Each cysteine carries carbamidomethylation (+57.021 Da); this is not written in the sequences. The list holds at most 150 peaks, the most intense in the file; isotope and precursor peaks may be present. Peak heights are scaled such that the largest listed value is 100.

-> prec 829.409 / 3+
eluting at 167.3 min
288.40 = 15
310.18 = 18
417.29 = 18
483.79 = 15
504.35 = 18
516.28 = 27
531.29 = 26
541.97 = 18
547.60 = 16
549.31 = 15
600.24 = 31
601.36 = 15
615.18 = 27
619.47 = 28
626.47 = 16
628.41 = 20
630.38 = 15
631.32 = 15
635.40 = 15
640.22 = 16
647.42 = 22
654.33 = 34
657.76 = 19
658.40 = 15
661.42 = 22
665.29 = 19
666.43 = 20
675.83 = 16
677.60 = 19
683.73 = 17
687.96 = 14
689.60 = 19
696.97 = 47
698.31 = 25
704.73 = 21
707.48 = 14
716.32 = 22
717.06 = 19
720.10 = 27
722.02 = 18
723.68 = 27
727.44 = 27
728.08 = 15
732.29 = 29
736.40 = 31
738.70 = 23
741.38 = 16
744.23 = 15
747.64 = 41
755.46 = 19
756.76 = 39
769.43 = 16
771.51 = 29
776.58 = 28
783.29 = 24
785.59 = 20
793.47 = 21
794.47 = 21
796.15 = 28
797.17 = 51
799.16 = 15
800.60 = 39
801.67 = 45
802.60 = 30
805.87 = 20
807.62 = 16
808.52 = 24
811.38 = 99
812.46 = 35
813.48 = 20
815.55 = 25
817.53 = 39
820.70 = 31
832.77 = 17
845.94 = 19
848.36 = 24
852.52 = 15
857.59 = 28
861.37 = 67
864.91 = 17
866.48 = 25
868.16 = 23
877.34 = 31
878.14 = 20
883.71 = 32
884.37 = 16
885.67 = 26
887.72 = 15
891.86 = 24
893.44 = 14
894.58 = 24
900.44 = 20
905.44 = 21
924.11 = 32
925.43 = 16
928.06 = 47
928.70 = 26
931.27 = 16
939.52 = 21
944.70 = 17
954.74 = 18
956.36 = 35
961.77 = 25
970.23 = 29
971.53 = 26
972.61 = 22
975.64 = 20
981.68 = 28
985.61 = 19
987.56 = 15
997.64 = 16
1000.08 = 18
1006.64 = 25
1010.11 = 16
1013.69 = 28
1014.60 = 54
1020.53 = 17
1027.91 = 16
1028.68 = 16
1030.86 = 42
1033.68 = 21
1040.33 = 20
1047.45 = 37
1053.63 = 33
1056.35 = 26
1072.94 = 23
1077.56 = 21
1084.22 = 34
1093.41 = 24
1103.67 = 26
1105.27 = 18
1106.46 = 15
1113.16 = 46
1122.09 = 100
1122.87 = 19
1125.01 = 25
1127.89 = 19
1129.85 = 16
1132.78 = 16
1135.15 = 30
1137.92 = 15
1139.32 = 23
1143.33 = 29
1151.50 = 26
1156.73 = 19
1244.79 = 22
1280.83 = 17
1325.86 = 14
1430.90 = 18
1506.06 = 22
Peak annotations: 600.24 y5 | 747.64 y6 | 894.58 y7 | 981.68 y8 | 877.34 b8 | 1077.56 b10 | 661.42 b12²⁺ | 696.97 b13²⁺ | 797.17 b15²⁺ | 1122.09 b20²⁺ | 861.37 b16-H2O²⁺ | 1113.16 b20-H2O²⁺ | 601.36 y5 M+1 | 878.14 b8 M+1
Sequence: SISDVLDM(ox)TVEDALSFFENIPK
Conf.: good, 90%
Modified residues: oxidation on M8; Theoretical neutral mass: 2485.1934 Da; Share of listed intensity explained: 15%; Cleavages seen: 9 of 21; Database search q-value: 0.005; Protein: UvrABC system protein A (uvrA, O34863); Stretches of unproven order: S1-M8, T9-V10, E11-D12, E18-I20, P21-K22

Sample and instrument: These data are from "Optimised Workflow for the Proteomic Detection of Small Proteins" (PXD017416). The sample comes from Bacillus subtilis subsp. subtilis str. 168. The sample: strain: 168 trp+; material: cells; extract: trypsin digest; method: LTQ Orbitrap Elite, CID. enzyme=trypsin. Ion dissociation was performed by CID. The fragment scans are low resolution (about ±0.5 m/z).